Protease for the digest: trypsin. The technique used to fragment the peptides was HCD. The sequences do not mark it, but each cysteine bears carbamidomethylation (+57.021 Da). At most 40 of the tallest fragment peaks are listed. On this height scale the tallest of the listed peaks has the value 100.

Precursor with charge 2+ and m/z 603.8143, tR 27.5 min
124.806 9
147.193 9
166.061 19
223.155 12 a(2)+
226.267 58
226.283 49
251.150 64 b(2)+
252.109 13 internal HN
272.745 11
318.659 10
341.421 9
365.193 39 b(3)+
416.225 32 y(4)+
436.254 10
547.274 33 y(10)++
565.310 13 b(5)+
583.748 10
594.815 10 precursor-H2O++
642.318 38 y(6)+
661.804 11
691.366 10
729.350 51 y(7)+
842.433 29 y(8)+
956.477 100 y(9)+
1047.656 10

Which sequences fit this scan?
LHNLSPEPGSR
Probability: 99%